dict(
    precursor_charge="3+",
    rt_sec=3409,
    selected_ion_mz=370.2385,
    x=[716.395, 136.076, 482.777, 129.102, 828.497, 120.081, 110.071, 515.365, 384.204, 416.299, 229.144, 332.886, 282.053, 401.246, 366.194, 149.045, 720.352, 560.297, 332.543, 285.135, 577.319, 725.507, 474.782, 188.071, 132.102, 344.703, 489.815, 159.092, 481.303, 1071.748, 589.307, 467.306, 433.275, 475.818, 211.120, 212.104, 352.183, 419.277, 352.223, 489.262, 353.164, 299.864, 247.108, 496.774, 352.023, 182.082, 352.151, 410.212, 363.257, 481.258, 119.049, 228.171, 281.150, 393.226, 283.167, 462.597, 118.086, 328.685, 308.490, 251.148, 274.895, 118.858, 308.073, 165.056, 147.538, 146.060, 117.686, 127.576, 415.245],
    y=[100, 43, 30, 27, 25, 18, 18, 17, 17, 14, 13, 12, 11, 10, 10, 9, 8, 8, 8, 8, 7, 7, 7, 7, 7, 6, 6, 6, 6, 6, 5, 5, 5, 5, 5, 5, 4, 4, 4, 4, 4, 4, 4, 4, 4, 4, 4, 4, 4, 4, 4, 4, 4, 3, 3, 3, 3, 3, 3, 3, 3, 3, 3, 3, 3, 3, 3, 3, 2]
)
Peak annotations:
ion	m/z
immonium H	110.071
immonium F	120.081
y1	132.102
b2	285.135
y6++	363.257
b3-H2O	366.194
b3	384.204
y3	416.299
b4	481.258
y4	515.365
y6	725.507
Call: HFVPLVKRL [confident]
Modifications: none; Elemental formula: C54H89N15O10; Calculated monoisotopic mass: 1107.6917 Da; Bonds covered: 6 of 8; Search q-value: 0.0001; Protein match: Serine/threonine-protein phosphatase 2A 65 kDa regulatory subunit A alpha isoform (PPP2R1A, P30153); Protein positions: 127-135; Neutral mass: 1107.694 Da; Order taken from the database: H1-F2, K7-R8

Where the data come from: Organism: Homo sapiens. Enzyme field: none; sample not digested. The spectra were recorded on Orbitrap Ascend.